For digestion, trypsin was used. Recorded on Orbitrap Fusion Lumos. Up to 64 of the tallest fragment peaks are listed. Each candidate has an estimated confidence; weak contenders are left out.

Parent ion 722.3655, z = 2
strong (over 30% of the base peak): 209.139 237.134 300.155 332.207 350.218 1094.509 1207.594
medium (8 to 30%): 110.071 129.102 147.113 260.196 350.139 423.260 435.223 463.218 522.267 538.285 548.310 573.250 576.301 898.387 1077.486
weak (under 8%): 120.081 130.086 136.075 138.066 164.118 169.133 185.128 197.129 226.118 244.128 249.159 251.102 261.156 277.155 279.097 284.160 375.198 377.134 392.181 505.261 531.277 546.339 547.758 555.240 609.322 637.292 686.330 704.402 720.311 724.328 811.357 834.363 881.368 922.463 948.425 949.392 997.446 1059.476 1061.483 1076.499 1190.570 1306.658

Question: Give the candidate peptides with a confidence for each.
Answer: HVIPVSSSDFNNK (almost certain, 99%)

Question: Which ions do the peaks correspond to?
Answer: 147.113 -> y1, 261.156 -> y2, 375.198 -> y3, 522.267 -> y4, 637.292 -> y5, 724.328 -> y6, 811.357 -> y7, 898.387 -> y8, 1094.509 -> y10, 547.758 -> y10^2, 1207.594 -> y11, 1306.658 -> y12, 237.134 -> b2, 350.218 -> b3, 546.339 -> b5, 922.463 -> b9, 129.102 -> y1-H2O, 130.086 -> y1-NH3, 244.128 -> y2-NH3, 881.368 -> y8-NH3, 1076.499 -> y10-H2O, 1077.486 -> y10-NH3, 1190.570 -> y11-NH3, 332.207 -> b3-H2O, 209.139 -> a2, 169.133 -> internal PV-CO, 197.129 -> internal PV, 284.160 -> internal PVS, 573.250 -> internal PVSSSD, 110.071 -> Imm-H, 120.081 -> Imm-F

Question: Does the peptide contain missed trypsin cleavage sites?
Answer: None.